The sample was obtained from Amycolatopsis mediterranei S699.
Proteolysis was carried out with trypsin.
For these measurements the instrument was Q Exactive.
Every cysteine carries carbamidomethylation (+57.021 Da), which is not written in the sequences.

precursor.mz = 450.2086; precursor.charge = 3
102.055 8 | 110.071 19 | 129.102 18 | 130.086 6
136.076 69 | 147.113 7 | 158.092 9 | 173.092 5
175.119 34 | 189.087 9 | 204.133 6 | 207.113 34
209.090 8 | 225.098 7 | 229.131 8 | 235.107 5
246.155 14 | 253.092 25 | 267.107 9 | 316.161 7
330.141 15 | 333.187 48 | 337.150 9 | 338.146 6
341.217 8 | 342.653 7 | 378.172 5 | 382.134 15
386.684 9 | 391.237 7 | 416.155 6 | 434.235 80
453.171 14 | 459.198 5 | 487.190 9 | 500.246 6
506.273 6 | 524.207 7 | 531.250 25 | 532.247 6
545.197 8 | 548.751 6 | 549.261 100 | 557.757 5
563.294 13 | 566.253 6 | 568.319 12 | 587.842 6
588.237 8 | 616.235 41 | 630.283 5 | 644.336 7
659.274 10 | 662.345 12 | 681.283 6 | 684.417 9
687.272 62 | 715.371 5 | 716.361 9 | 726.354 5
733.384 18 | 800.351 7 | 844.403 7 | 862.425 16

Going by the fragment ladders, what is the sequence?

Since the precursor at m/z 450.2086 has charge 3+, its neutral mass is 1347.604 Da.

y fragments, read from the C-terminus, starting with one water and one proton (19.018):
y1 175.119: +156.101 = R
y2 246.155: +71.036 = A
y3 333.187: +87.032 = S
y4 434.235: +101.048 = T
y5 549.261: +115.026 = D
y6 662.345: +113.084 = L/I
y7 733.384: +71.039 = A
y8 862.425: +129.041 = E
What is left from the last y ion to MH+: 486.19 = a stretch of undetermined residues

The b series goes from the N-terminus, and its starting value is a proton (1.007):
b2 235.107: +234.100 = a mass that would fit A + Y, or F + S, or H + P
b4 487.190: +252.083 = a mass that would fit D + H
b5 616.235: +129.045 = E
b6 687.272: +71.037 = A
b7 800.351: +113.079 = L/I

Result: <gap 234.100><gap 252.083>EALDTSAR, incomplete where a mass is shown. Leu and Ile weigh the same, so both are written L.

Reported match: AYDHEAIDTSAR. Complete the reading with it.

234.100 Da is AY, whose residues add up to 234.100.
252.083 Da is DH, whose residues add up to 252.086.
Calculated mass 1347.606 Da; observed 1347.604 Da.

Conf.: 0.99
Assignments: 102.055 -> immonium E, 110.071 -> immonium H, 136.076 -> immonium Y, 158.092 -> y(1)-NH3, 175.119 -> y(1), 189.087 -> int(TS), 207.113 -> a(2), 225.098 -> int(DH-CO), 229.131 -> y(2)-NH3, 235.107 -> b(2), 246.155 -> y(2), 253.092 -> int(DH), 267.107 -> int(HE), 316.161 -> y(3)-NH3, 333.187 -> y(3), 338.146 -> int(HEA), 382.134 -> int(DHE), 416.155 -> int(YDH), 434.235 -> y(4), 453.171 -> int(DHEA), 459.198 -> a(4), 487.190 -> b(4), 500.246 -> y(9)(2+), 531.250 -> y(5)-H2O, 545.197 -> int(YDHE), 548.751 -> y(10)-H2O(2+), 549.261 -> y(5), 557.757 -> y(10)(2+), 588.237 -> a(5), 616.235 -> b(5), 630.283 -> y(11)-H2O(2+), 644.336 -> y(6)-H2O, 659.274 -> a(6), 662.345 -> y(6), 687.272 -> b(6), 715.371 -> y(7)-H2O, 716.361 -> y(7)-NH3, 733.384 -> y(7), 800.351 -> b(7), 862.425 -> y(8)